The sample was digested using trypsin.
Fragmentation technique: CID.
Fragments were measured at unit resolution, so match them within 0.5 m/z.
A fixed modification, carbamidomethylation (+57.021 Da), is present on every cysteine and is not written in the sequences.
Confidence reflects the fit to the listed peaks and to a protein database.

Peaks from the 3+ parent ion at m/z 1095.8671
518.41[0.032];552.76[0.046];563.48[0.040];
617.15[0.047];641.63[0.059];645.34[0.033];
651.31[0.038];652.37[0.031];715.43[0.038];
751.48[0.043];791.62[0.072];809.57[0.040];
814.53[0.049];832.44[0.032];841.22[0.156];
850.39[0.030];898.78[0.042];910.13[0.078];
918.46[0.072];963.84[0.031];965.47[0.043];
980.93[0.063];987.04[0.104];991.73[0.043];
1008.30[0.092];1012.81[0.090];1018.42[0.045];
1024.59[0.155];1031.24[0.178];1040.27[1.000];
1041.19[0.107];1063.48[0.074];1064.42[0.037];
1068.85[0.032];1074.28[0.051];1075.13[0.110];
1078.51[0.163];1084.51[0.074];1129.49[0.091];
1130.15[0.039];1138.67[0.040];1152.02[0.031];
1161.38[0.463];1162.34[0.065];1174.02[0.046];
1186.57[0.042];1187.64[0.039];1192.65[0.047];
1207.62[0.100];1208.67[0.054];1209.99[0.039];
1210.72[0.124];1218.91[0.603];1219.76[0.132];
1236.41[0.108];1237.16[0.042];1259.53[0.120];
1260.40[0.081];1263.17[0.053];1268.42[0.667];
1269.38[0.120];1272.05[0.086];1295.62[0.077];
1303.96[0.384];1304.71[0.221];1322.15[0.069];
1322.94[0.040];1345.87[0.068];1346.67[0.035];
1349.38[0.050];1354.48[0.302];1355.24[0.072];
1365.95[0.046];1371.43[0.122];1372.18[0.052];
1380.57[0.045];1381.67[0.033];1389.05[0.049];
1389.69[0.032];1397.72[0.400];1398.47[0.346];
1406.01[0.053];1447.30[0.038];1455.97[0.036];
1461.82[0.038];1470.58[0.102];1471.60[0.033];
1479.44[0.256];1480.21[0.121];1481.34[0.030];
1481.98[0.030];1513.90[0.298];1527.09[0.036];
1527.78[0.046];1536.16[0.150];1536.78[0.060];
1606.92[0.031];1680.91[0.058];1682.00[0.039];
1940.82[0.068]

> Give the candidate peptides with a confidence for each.
SQIYSTAVDNQPSVDVHVLQGERPM[Oxidation]AADNK
P(correct): 0.99

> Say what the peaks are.
518.41,y5
751.48,b7
841.22,y15++
850.39,b8
918.46,y8
965.47,b9
991.73,y18++
1024.59,y28+++
1031.24,y19-H2O++
1040.27,y19++
1161.38,y21++
1207.62,b11
1208.67,b11 iso1
1218.91,y22++
1259.53,y23-H2O++ or y23-NH3++
1268.42,y23++
1303.96,y24++
1354.48,y25++
1397.72,y26++
1470.58,y27-H2O++ or y27-NH3++
1479.44,y27++
1536.16,y28++
1680.91,y15
1682.00,y15 iso1
1940.82,b18